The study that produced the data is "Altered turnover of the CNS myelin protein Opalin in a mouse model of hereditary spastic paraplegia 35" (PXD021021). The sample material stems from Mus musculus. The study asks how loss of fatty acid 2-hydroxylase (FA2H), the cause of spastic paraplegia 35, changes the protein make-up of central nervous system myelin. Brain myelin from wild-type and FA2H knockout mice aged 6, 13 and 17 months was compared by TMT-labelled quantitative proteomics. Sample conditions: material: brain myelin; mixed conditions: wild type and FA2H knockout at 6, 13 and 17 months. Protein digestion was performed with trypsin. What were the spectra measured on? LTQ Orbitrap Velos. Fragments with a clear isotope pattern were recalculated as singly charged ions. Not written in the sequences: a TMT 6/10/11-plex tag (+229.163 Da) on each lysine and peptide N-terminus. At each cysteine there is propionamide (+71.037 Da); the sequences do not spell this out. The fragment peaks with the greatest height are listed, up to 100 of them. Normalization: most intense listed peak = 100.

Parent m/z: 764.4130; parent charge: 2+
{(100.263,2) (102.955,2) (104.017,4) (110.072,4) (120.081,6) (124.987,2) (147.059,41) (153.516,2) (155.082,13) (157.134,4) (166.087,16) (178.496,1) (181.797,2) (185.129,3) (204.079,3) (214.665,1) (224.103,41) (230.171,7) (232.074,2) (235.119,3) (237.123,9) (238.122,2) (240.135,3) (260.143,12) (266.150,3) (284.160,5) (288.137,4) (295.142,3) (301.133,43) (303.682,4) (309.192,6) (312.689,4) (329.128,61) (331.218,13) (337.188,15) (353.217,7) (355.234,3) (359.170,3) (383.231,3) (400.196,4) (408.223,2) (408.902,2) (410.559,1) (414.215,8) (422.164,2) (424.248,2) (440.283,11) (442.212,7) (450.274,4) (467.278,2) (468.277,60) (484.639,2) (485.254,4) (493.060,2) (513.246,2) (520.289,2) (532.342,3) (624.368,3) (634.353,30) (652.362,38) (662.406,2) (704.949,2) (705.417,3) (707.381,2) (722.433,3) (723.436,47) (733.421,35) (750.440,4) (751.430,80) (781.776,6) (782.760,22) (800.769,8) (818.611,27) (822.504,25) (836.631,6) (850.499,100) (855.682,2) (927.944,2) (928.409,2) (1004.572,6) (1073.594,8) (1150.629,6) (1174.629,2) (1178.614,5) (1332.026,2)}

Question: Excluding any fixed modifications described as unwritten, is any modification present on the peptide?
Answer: No, nothing to report.

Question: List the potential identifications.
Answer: THPSVVPGCIAF (prob. 0.99)

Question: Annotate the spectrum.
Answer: 110.07 [H immonium], 120.08 [F immonium], 155.08 [PG internal], 157.13 [IA-CO internal], 166.09 [y(1)], 185.13 [IA internal], 204.08 [GC-CO internal], 230.17 [tag ion], 232.07 [GC internal], 235.12 [HP internal], 237.12 [y(2)], 260.14 [CI-CO internal], 266.15 [PSV-H2O internal], 284.16 [PSV internal], 288.14 [CI internal], 329.13 [PGC internal], 331.22 [b(1)], 353.22 [VVPG internal], 383.23 [PSVV internal], 440.28 [a(2)], 442.21 [PGCI internal], 468.28 [b(2)], 513.25 [PGCIA internal], 624.37 [a(4)], 634.35 [b(4)-H2O], 652.36 [b(4)], 723.44 [a(5)], 733.42 [b(5)-H2O], 751.43 [b(5)], 822.50 [a(6)], 850.50 [b(6)], 1004.57 [b(8)], 1150.63 [a(9)], 1178.61 [b(9)]